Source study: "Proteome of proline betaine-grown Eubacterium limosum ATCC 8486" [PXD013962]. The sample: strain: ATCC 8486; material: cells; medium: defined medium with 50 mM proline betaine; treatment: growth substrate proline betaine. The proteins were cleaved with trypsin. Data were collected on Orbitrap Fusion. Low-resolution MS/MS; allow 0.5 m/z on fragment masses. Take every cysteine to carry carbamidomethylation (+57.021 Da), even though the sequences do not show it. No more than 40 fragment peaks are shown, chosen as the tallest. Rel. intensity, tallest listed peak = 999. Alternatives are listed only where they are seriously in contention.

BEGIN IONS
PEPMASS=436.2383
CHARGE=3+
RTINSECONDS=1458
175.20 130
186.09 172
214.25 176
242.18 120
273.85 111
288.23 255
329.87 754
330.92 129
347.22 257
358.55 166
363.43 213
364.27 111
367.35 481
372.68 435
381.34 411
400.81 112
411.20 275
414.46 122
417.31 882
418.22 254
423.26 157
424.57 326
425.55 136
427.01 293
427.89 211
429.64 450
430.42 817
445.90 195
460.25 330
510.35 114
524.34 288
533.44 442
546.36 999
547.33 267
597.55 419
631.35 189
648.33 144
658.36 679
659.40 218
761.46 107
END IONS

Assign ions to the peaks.
546.36 y4, 417.31 y3, 430.42 precursor-H2O³⁺, 533.44 y8²⁺, 597.55 y9²⁺, 381.34 b6²⁺, 547.33 y4 iso1, 288.23 y2, 418.22 y3 iso1, 445.90 b7²⁺, 214.25 a2, 648.33 b5, 175.20 y1, 242.18 b2, 510.35 b8²⁺, 273.85 y4²⁺, 761.46 b6

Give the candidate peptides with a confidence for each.
IKYENLEELR, probability 99%

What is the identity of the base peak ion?
The ion y4 accounts for m/z 546.36: the last 4 residues (EELR), charge 1+.

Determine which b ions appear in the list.
b2, b5, b6, b7 and b8.

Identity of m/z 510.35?
m/z 510.35 corresponds to b8²⁺, i.e. the first 8 residues (IKYENLEE), charge 2+.